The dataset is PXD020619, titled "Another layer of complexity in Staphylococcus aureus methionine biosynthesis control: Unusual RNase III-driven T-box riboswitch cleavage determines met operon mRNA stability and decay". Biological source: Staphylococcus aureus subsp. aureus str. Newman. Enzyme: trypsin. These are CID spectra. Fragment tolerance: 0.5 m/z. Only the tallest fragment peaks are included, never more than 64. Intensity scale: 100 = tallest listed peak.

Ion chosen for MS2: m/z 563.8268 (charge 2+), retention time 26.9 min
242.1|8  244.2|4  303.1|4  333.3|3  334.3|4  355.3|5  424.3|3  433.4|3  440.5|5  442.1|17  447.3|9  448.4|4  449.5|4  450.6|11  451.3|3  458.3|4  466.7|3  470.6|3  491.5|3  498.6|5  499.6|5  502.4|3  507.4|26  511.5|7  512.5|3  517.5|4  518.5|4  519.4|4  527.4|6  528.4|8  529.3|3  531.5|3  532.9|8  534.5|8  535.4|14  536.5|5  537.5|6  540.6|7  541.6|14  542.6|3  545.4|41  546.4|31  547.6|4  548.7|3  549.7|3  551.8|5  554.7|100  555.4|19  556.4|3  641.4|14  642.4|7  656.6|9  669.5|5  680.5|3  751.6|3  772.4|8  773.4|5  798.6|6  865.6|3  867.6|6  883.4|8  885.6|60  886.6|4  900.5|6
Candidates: {"LKSELNPTPK": "99%"}
PTMs: none; Elemental formula: C50H87N13O16; Calculated mass: 1125.6394 Da; Precursor mass error: -0.3 ppm; Matched intensity: 38%; Order not fixed by the main ion series: S3-E4, L5-N6, P7-T8, P9-K10
Labelled peaks: 244.2 is y2; 442.1 is y4; 885.6 is y8; 507.4 is y9(2+); 242.1 is b2; 458.3 is b4; 883.4 is b8; 554.7 is prec-H2O(2+); 886.6 is y8 isotope